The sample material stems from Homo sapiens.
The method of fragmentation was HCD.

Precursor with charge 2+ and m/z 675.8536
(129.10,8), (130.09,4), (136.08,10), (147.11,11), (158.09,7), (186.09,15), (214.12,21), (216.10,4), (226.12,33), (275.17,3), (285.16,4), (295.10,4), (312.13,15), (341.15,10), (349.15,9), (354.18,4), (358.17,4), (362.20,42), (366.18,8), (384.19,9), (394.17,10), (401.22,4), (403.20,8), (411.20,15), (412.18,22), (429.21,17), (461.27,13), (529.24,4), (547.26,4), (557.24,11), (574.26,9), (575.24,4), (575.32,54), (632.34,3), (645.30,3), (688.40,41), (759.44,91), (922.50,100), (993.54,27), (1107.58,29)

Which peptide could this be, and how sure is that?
{"GSVNAYAINVSQK": 0.99}

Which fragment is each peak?
y8	922.50
y7	759.44
y5	575.32
y3	362.20
y6	688.40
b3-H2O	226.12
y10	1107.58
y9	993.54
b5-NH3	412.18
internal-VN	214.12
b5	429.21
b5-H2O	411.20
internal-NA	186.09
y4	461.27
y1	147.11
Imm-Y	136.08
b4-NH3	341.15
b6-H2O	574.26
internal-NAY	349.15
y1-H2O	129.10
internal-NA-CO	158.09
internal-SQ	216.10
b4	358.17
b6-NH3	575.24
y1-NH3	130.09
internal-VNA	285.16
a5	401.22
b7-H2O	645.30
y2	275.17

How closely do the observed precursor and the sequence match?
Calculated m/z: 675.8542; error: -0.9 ppm.

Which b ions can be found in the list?
b4 and b5.

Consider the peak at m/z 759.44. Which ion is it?
The ion y7 accounts for m/z 759.44: the last 7 residues (AINVSQK), charge 1+.

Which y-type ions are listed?
y1, y2, y3, y4, y5, y6, y7, y8, y9 and y10.